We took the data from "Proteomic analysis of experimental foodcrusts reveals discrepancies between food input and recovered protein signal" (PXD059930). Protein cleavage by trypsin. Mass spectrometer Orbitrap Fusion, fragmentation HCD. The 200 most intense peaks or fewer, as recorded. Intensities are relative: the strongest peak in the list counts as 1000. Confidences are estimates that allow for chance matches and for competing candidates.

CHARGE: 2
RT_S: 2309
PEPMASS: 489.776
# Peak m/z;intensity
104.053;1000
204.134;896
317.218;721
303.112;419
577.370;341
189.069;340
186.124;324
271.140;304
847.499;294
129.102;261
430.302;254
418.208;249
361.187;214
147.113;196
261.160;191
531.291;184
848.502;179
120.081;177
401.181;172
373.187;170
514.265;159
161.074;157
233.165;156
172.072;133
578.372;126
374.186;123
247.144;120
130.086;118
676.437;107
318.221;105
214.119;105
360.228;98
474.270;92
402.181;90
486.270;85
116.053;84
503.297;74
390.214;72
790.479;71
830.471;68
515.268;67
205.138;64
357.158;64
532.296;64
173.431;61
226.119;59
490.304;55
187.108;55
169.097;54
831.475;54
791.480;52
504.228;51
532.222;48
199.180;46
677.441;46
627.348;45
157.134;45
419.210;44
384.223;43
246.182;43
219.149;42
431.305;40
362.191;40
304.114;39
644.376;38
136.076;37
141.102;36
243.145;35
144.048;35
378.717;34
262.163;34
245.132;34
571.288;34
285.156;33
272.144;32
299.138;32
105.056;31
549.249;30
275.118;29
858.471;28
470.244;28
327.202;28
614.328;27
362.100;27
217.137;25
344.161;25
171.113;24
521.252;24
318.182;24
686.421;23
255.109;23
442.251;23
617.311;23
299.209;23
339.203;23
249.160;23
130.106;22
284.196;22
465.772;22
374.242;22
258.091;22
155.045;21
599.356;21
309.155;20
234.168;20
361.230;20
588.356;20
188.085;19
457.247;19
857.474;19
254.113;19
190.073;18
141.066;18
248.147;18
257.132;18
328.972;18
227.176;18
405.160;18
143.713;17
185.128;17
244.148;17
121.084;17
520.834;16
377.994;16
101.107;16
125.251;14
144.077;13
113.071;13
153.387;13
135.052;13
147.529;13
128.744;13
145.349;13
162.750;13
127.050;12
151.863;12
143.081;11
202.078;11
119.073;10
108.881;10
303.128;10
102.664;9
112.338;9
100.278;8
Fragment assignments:
  147.113 y1 +K
  204.134 y2 +G
  317.218 y3 +I
  430.302 y4 +I
  577.370 y5 +F
  676.437 y6 +V
  790.479 y7 +N
  847.499 y8 +G
  189.069 b2 +MG
  303.112 b3 +N
  549.249 b5 +VF
  129.102 y1-H2O
  130.086 y1-NH3
  186.124 y2-H2O
  187.108 y2-NH3
  299.209 y3-H2O
  830.471 y8-NH3
  532.222 b5-NH3
  161.074 a2
  275.118 a3
  521.252 a5
  144.077 int(GN-CO)
  171.113 int(IG)
  172.072 int(GN)
  199.180 int(II-CO)
  214.119 int(NV)
  219.149 int(VF-CO)
  227.176 int(II)
  233.165 int(FI-CO)
  247.144 int(VF)
  261.160 int(FI)
  271.140 int(GNV)
  284.196 int(IIG)
  360.228 int(VFI)
  361.187 int(NVF)
  374.242 int(FII)
  418.208 int(GNVF)
  474.270 int(NVFI)
  101.107 K immonium
  104.053 M immonium
  120.081 F immonium
  105.056 M immonium isotope
  121.084 F immonium isotope
  130.106 y1-H2O isotope
  190.073 b2 isotope
  205.138 y2 isotope
  234.168 int(FI-CO) isotope
  248.147 int(VF) isotope
  262.163 int(FI) isotope
  272.144 int(GNV) isotope
  304.114 b3 isotope
  318.221 y3 isotope
  361.230 int(VFI) isotope
  362.191 int(NVF) isotope
  419.210 int(GNVF) isotope
  431.305 y4 isotope
  578.372 y5 isotope
  677.441 y6 isotope
  791.480 y7 isotope
  831.475 y8-NH3 isotope
  848.502 y8 isotope
Rank 1: MGNVFIIGK, 99%
PTMs: none; Theoretical neutral mass: 977.5368 Da; Share of listed intensity explained: 74%; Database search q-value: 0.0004; Species: Beta vulgaris; Neutral mass: 977.537 Da; Residues whose order the peaks leave open: none